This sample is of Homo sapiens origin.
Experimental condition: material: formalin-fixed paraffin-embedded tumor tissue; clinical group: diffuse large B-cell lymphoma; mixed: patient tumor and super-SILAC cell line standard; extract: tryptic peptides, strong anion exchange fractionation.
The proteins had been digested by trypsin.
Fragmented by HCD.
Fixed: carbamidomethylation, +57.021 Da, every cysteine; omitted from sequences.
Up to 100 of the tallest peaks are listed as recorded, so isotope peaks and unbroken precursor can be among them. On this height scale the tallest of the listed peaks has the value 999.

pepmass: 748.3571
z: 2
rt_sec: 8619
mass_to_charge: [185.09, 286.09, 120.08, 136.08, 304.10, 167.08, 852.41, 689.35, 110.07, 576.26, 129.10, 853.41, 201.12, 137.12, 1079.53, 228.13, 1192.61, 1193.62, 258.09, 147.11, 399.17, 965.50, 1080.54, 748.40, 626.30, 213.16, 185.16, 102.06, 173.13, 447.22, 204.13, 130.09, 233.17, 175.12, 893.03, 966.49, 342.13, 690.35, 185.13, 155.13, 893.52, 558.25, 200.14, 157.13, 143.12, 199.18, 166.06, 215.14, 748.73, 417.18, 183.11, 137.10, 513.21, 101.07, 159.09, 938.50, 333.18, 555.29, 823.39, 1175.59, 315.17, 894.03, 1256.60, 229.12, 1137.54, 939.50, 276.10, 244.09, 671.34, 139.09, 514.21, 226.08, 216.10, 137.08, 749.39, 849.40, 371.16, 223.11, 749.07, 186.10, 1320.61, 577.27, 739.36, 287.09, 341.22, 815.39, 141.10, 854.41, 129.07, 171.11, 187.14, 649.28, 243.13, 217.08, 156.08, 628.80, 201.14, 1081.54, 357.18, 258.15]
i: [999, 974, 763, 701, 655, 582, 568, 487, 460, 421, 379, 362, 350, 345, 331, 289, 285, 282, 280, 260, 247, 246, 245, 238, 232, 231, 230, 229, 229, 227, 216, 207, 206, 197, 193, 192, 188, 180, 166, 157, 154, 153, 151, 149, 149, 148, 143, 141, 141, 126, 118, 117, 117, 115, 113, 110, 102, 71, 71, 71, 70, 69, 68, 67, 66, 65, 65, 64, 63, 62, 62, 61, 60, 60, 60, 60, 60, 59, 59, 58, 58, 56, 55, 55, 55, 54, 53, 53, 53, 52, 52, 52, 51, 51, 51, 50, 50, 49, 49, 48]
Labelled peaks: 147.11 = y1; 204.13 = y2; 333.18 = y3; 447.22 = y4; 576.26 = y5; 689.35 = y6; 852.41 = y7; 965.50 = y8; 1079.53 = y9; 1192.61 = y10; 304.10 = b2; 417.18 = b3; 129.10 = y1-H2O; 130.09 = y1-NH3; 315.17 = y3-H2O; 558.25 = y5-H2O; 671.34 = y6-H2O; 1175.59 = y10-NH3; 286.09 = b2-H2O; 399.17 = b3-H2O; 513.21 = b4-H2O; 626.30 = b5-H2O; 276.10 = a2; 739.36 = precursor-H2O++; 200.14 = LN-CO internal; 215.14 = IE-CO internal; 216.10 = EN-CO internal; 226.08 = EN-H2O internal; 228.13 = LN internal; 243.13 = IE internal; 244.09 = EN internal; 341.22 = LNL internal; 357.18 = IEN internal; 102.06 = imm E; 136.08 = imm Y; 137.08 = imm Y M+1; 201.14 = LN-CO internal M+1; 287.09 = b2-H2O M+1; 514.21 = b4-H2O M+1; 577.27 = y5 M+1; 690.35 = y6 M+1; 853.41 = y7 M+1; 854.41 = y7 M+2; 966.49 = y8 M+1; 1080.54 = y9 M+1; 1081.54 = y9 M+2; 1193.62 = y10 M+1
Suggested sequence: (+43.01)-EMLNLYIENEGK
Probability correct: 0.99
Other possibilities: none
Elemental formula: C64H102N16O23S; Taxon: Homo sapiens; Precursor neutral mass: 1494.700 Da; Residues whose order the peaks leave open: E1-M2